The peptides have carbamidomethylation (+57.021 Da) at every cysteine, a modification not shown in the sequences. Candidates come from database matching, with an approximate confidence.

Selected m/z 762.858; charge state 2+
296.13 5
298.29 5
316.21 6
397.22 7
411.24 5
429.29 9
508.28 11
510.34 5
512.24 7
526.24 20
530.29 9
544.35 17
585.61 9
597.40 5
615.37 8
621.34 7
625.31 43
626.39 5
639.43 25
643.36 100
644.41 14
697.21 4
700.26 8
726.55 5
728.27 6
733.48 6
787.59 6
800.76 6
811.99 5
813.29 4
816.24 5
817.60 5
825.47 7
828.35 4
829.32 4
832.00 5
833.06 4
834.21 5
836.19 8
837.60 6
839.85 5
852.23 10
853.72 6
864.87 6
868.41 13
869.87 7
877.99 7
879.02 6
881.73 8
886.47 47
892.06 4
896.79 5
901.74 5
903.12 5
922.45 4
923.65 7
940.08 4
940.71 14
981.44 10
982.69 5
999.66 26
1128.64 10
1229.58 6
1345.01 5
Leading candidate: VDQLEDSVIETNY [99%]
PTMs: none | Share of listed intensity explained: 37% | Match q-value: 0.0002 | Source protein: ATP-dependent RNA helicase eIF4A (tif1, P47943) | Residues: 2-14 | Precursor neutral mass: 1523.701 Da | Order not fixed by the main ion series: V1-E5, N12-Y13
Labelled peaks:
- b8, 886.47
- b9, 999.66
- y5, 639.43
- y4, 526.24
- y8, 940.71
- b8-H2O, 868.41
- y4-H2O, 508.28
- b9-H2O, 981.44
- b10, 1128.64
- b5, 585.61
- b6, 700.26
- y3, 397.22
- y7, 825.47
- y5-H2O, 621.34
- b11, 1229.58
- b7, 787.59
- y2, 296.13
- b9-NH3, 982.69
- y8-H2O, 922.45

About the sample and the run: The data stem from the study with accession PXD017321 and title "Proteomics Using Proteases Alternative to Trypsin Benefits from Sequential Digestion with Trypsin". Biological source: Schizosaccharomyces pombe OY26. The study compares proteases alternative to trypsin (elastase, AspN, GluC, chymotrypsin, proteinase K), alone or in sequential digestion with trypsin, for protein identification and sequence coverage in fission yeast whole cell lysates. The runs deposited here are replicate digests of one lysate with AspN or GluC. Conditions of this sample: strain: oy26; material: whole cell lysate; extract: in-gel digest with AspN. Proteolysis: Asp-N. Fragmentation: CID; instrument: LTQ Orbitrap Elite. MS2 resolution: low (0.5 m/z tolerance).